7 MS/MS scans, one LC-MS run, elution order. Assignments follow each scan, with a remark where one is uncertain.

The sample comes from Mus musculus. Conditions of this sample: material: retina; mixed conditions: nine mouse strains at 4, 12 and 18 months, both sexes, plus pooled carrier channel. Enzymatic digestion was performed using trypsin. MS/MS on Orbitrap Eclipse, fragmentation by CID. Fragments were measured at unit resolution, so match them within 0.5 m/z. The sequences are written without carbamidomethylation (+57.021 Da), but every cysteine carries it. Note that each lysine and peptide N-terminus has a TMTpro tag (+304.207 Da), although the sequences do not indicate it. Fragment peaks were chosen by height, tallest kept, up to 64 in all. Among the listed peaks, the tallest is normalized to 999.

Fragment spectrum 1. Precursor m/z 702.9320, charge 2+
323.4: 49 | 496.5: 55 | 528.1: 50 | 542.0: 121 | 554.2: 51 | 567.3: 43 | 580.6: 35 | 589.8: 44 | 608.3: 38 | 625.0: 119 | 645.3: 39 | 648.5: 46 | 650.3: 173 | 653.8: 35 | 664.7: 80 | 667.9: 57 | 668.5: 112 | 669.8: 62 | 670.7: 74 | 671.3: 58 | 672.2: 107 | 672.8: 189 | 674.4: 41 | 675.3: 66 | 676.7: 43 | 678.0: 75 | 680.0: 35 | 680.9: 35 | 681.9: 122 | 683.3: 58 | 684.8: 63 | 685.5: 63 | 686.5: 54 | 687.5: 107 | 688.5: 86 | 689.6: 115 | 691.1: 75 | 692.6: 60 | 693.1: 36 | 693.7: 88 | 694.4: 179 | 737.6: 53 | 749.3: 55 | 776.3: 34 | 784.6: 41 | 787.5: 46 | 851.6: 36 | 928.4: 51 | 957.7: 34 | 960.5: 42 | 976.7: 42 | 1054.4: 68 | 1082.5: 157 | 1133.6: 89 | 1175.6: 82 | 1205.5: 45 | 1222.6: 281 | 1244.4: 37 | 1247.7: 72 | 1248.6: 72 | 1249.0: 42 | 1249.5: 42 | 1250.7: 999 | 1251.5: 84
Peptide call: KNPANPR, probability 0.80
Peaks accounted for: 668.5 y6, 1133.6 b5, 693.7 precursor-H2O++, 737.6 b1, 554.2 y5, 851.6 b2

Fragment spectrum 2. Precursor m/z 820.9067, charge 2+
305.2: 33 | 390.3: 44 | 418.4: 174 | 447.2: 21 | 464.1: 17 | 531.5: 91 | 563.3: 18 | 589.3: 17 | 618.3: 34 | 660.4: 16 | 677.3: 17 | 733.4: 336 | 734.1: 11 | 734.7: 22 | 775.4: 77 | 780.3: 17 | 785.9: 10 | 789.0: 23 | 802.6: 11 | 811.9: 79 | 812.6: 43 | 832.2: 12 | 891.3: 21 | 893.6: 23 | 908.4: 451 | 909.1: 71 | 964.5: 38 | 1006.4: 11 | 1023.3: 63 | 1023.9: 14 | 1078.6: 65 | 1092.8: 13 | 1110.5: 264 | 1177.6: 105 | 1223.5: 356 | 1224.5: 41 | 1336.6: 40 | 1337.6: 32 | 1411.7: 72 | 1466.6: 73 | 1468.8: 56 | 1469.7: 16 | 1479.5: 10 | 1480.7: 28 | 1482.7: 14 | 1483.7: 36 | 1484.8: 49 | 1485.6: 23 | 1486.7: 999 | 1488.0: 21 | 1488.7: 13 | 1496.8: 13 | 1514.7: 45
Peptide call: LLSDCANVCER, probability 0.99
Precursor error: +0.4 ppm
Source protein: Beta-crystallin A2 (Cryba2, Q9JJV1)
Peaks accounted for: 908.4 y7, 1223.5 y10, 733.4 b4, 1110.5 y9, 418.4 b1, 1177.6 b8, 531.5 b2, 811.9 precursor-H2O++, 1466.6 b10, 1078.6 b7, 1023.3 y8, 390.3 a1, 1224.5 y10 isotope, 964.5 b6, 618.3 b3, 893.6 b5, 891.3 y7-NH3, 464.1 y3

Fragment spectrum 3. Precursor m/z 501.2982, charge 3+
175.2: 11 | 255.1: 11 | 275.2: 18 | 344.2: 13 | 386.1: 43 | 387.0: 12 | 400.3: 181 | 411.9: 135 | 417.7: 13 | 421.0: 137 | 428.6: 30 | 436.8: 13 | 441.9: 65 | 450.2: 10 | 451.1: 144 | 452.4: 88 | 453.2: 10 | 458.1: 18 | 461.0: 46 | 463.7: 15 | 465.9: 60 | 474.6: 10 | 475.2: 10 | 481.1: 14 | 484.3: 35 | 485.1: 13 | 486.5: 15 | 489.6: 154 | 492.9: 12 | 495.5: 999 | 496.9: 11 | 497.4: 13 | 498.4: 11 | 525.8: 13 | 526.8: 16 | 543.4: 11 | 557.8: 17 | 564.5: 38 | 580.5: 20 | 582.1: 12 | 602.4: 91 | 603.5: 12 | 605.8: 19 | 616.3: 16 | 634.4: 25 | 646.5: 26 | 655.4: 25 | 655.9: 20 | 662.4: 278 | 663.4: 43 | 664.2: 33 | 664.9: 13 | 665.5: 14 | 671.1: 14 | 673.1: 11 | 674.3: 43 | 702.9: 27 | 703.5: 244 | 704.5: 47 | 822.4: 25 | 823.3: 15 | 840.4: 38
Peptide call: FPLHTINTVR, probability 0.99
Precursor error: -0.6 ppm
Peaks accounted for: 495.5 precursor-H2O+++, 662.4 b3, 703.5 y6, 400.3 b4++, 451.1 b5++, 421.0 y7++, 411.9 y7-H2O++, 602.4 y5, 452.4 b1, 441.9 b5-H2O++, 704.5 y6 isotope, 663.4 b3 isotope, 840.4 y7, 564.5 b7++, 634.4 a3, 603.5 y5 isotope, 453.2 b1 isotope

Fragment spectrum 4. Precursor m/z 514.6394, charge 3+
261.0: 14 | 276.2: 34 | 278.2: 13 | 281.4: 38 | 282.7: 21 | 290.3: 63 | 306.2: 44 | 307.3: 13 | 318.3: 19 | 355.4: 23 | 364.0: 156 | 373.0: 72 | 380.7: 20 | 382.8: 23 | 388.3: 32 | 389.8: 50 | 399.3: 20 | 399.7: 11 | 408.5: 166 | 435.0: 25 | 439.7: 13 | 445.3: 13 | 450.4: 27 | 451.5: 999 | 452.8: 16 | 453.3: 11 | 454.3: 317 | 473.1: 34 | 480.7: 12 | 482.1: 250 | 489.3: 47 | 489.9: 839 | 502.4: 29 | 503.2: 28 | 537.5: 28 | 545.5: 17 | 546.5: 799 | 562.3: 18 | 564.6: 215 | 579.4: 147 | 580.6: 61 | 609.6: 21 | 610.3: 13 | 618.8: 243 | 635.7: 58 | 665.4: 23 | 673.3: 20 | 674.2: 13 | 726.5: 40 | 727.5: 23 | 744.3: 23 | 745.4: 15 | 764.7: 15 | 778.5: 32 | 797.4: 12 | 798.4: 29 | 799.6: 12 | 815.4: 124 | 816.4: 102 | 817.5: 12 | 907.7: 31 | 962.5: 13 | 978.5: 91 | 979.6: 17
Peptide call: GESSLEALK, probability 0.98
Precursor error: +0.4 ppm
Source protein: Rootletin (Crocc, Q8CJ40)
Peaks accounted for: 451.5 y1, 489.9 b7++, 546.5 b8++, 454.3 b6++, 618.8 y3-NH3, 564.6 y2, 978.5 b7, 635.7 y3, 778.5 b5, 907.7 b6, 665.4 b4, 382.8 y4++, 979.6 b7 isotope

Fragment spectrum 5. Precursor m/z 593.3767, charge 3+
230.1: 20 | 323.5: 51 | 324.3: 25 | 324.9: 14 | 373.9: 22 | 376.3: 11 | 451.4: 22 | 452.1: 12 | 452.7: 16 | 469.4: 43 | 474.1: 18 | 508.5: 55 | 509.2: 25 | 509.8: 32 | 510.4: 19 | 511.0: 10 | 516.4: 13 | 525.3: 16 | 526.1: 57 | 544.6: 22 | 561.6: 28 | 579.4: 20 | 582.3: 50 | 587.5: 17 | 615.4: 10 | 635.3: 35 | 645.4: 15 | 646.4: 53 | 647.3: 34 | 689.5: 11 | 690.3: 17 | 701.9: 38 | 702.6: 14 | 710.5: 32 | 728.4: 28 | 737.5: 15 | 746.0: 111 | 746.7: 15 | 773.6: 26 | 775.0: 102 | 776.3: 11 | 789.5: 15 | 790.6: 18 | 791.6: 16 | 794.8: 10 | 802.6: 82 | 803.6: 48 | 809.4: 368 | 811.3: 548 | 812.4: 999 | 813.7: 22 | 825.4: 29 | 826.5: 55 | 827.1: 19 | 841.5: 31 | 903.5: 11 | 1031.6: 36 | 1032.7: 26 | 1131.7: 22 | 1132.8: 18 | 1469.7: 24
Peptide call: AKEILQQALR, probability 0.90
Precursor error: +0.7 ppm
Source protein: Retinol-binding protein 3 (Rbp3, P49194)
Peaks accounted for: 746.0 b8++, 802.6 b9++, 526.1 b4++, 646.4 b6++, 582.3 b5++, 710.5 b7++, 841.5 y7, 728.4 y6, 615.4 y5

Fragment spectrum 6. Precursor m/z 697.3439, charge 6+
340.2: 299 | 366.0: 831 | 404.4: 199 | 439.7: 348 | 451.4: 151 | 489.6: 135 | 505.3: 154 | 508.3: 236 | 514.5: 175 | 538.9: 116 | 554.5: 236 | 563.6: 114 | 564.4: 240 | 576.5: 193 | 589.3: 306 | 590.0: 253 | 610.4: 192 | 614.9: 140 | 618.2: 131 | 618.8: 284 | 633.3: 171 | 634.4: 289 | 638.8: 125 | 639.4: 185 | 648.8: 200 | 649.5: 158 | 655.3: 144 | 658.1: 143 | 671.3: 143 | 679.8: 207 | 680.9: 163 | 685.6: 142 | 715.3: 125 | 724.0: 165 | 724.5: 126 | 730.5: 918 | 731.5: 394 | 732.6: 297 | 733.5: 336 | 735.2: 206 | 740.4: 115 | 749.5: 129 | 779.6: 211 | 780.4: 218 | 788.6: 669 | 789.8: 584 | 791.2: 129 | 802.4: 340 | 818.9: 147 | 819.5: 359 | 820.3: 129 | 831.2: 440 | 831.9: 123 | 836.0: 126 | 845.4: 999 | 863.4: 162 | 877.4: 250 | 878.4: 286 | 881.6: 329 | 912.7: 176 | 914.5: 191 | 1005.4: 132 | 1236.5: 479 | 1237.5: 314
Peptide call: VTEDENDEPIEIPSEDDGTVLLSTVTAQFPGACGLR, probability 0.90
Precursor error: +0.6 ppm
Source protein: TAR DNA-binding protein 43 (Tardbp, Q921F2)
Peaks accounted for: 730.5 y7, 366.0 y7++, 788.6 b11++, 1236.5 b8, 731.5 y7 isotope, 1237.5 b8 isotope, 589.3 y11++, 634.4 b3, 878.4 b5, 877.4 y8, 404.4 b1, 576.5 y5, 633.3 y6, 505.3 y4 or b2, 1005.4 y9, 749.5 b4, 638.8 y12++, 538.9 y10++

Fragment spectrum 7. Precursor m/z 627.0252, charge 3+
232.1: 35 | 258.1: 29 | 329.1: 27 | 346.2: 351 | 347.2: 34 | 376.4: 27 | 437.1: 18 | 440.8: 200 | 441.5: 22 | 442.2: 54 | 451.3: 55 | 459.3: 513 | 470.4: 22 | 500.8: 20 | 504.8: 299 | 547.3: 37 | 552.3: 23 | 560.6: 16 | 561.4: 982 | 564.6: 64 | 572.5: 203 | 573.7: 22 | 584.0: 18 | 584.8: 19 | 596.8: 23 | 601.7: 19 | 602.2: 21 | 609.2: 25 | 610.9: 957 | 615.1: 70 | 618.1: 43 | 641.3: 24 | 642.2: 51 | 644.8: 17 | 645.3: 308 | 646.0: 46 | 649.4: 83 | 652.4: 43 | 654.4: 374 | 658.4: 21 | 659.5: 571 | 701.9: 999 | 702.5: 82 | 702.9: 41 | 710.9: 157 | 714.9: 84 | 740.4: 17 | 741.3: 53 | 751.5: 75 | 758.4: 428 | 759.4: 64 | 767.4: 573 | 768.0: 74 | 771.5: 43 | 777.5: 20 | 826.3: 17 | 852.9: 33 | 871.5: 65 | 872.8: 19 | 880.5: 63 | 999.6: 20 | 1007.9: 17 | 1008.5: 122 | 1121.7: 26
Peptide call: FAEVEQLVSLLNGR, probability 0.99
Precursor error: +0.1 ppm
Source protein: ABC-type organic anion transporter ABCA8A (Abca8a, Q8K442)
Peaks accounted for: 701.9 b10-H2O++, 561.4 b7++, 610.9 b8++, 767.4 b11++, 659.5 y6, 459.3 y4, 758.4 y7 or b11-H2O++, 654.4 b9++, 346.2 y3, 645.3 b9-H2O++, 504.8 b6++, 572.5 y5, 440.8 b5++, 710.9 b10++, 1008.5 b6, 751.5 b4, 871.5 y8, 880.5 b5, 652.4 b3, 232.1 y2, 852.9 b13++, 1121.7 b7, 641.3 y6-H2O, 552.3 b7-H2O++, 999.6 y9